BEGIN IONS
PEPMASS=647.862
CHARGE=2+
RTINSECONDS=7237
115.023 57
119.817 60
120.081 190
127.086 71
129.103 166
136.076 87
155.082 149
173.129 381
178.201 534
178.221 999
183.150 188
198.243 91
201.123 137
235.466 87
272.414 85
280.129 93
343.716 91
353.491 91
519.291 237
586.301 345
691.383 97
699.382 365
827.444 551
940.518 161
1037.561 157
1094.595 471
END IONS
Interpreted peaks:
y6+	827.444
y9+	1094.595
a2+	173.129
y5+	699.382
y4+	586.301
y8++	519.291
F immonium	120.081
y7+	940.518
y8+	1037.561
GP internal	155.082
b2+	201.123
Y immonium	136.076
GP-CO internal	127.086
Proposed sequence: SLGPIQLFYTR
Est. probability: 99%
Other possibilities: nothing close
Modified residues: none
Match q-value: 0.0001
Measured neutral mass: 1293.709 Da

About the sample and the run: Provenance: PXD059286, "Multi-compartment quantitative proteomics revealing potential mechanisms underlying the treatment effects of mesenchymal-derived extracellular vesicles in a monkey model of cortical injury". Organism: Macaca mulatta. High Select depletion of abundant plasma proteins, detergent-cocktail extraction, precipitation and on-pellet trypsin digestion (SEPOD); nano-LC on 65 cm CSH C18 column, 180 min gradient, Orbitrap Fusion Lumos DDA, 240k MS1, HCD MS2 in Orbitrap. The sample: material: depleted plasma; health: cortical injury of primary motor cortex; time: 14 days after injury (before second infusion). The enzyme used for digestion was trypsin. Acquisition details: instrument Orbitrap Fusion Lumos, fragmentation HCD.